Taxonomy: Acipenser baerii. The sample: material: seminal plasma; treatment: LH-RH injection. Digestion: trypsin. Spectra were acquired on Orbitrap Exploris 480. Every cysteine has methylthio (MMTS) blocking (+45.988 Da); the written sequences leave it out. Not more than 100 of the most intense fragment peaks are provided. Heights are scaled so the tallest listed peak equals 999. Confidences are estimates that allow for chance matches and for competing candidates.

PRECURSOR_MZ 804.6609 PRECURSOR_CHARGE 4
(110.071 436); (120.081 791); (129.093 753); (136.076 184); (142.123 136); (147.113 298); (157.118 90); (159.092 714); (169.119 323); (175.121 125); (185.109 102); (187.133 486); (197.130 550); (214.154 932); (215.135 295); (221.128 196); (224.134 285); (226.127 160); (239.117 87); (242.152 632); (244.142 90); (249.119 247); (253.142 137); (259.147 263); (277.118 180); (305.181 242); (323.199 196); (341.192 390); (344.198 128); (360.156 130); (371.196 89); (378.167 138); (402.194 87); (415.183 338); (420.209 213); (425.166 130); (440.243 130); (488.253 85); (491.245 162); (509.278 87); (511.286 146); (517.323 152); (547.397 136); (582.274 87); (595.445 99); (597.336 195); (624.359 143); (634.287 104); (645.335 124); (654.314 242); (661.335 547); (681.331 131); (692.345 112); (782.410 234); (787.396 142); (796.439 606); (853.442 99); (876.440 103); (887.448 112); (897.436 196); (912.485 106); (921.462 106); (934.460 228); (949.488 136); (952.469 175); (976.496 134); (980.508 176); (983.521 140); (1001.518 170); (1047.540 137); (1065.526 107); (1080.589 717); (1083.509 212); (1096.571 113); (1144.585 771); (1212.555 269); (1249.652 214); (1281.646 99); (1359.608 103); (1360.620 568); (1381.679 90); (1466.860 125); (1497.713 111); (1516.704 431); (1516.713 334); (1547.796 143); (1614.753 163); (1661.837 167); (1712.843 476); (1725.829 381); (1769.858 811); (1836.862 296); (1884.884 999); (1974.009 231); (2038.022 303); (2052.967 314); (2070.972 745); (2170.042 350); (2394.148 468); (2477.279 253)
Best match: ITFETFPDKVAIQLN[+0.9840]DTHPAMAIPELM[+15.9949]R - 0.40; or ITFETFPDKVAIQLNDTHPAMAIPELM[+15.9949]R isolated at M+1 - 0.30; or ITFETFPDKVAIQ[+0.9840]LNDTHPAMAIPELM[+15.9949]R - 0.05
Observed mass: 3214.614 Da
Fragment annotation (best match):
110.071: Imm-H
120.081: Imm-F
175.121: y1
197.130: b2-H2O
215.135: b2
344.198: b3-H2O
360.156: FPD internal
378.167: TFE internal
488.253: FPDK internal
491.245: b4
511.286: PDKVA internal
597.336: y5-CH4SO
661.335: y5
976.496: y8
1047.540: y9
1080.589: y10-CH4SO
1144.585: y10
1249.652: b11
1281.646: y11
1497.713: y13
1661.837: y15-CH4SO
1725.829: y15
1836.862: y16-NH3
1974.009: y18-CH4SO
2038.022: y18
2477.279: y22